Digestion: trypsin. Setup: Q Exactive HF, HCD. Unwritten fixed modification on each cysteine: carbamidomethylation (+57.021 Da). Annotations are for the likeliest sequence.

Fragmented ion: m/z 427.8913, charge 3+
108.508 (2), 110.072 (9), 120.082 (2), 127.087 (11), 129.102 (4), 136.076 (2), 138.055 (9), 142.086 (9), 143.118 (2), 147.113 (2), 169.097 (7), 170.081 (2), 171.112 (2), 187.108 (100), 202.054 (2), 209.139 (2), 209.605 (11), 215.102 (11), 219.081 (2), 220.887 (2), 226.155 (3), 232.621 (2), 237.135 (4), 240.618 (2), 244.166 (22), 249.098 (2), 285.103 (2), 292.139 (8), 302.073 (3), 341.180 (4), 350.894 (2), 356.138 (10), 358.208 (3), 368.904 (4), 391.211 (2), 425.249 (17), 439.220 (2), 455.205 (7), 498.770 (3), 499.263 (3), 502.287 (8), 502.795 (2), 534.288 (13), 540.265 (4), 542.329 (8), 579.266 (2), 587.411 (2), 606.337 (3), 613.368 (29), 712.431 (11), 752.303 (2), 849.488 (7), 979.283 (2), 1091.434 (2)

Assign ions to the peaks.
147.113 [y1 +K], 244.166 [y2 +P], 358.208 [y3 +N], 542.329 [y5 +AI], 613.368 [y6 +A], 712.431 [y7 +V], 849.488 [y8 +H], 425.249 [y8(2+)], 498.770 [y9(2+) +M(+15.99)], 534.288 [y10(2+) +A], 215.102 [b2 +DV], 129.102 [y1-H2O], 226.155 [y2-H2O], 341.180 [y3-NH3], 502.287 [y10-CH4SO(2+)], 187.108 [a2], 143.118 [internal VA-CO], 171.112 [internal VA], 209.139 [internal HV-CO], 219.081 [internal AM(+15.99)], 237.135 [internal HV], 285.103 [internal M(+15.99)H], 356.138 [internal AM(+15.99)H], 455.205 [internal VAM(+15.99)H], 110.072 [imm. H]

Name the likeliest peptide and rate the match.
* DVAM(+15.99)HVAAINPK (confidence 0.99)

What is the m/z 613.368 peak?
For m/z 613.368, the assignment is y6: the last 6 residues (AAINPK), charge 1+.

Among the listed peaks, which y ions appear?
y1, y2, y3, y5, y6, y7, y8, y9 and y10.